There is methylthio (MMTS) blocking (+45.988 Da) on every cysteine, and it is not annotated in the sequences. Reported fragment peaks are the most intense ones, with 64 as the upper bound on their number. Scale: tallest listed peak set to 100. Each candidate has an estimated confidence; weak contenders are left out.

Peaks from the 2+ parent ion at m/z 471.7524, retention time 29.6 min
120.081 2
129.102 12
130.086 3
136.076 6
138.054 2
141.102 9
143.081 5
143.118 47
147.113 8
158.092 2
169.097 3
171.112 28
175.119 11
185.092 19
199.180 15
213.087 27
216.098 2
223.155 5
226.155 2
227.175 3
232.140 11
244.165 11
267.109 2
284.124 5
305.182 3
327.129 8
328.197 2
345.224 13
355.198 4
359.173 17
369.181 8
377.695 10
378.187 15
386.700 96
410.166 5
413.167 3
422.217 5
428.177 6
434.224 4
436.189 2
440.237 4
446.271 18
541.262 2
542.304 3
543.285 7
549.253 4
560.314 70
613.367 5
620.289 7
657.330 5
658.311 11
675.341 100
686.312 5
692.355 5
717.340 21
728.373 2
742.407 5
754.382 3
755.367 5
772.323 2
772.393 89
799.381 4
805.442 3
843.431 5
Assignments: y1 175.12, y2 232.14, y3 345.22, y4 446.27, y5 560.31, y6 675.34, y7 772.39, y7(2+) 386.70, y8 843.43, y8(2+) 422.22, b2 171.11, y1-NH3 158.09, y3-NH3 328.20, y5-H2O 542.30, y5-NH3 543.29, y6-H2O 657.33, y6-NH3 658.31, y7-H2O 754.38, y7-NH3 755.37, y7-H2O(2+) 377.70, y7-NH3(2+) 378.19, a2 143.12, internal-AP-CO 141.10, internal-AP 169.10, internal-PD-CO 185.09, internal-PD 213.09, internal-NT 216.10, internal-APD 284.12, internal-PDN 327.13, internal-PDNT 428.18, internal-PDNTI 541.26
Suggested sequence: VAPDNTIGR (firm, 99%)
Modifications: none
Elemental formula: C39H67N13O14
Precursor mass error: -3.0 ppm
Species: Marchantia polymorpha

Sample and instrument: organism=Marchantia polymorpha. Enzyme: trypsin. Spectra were recorded on Orbitrap Exploris 480 using HCD fragmentation.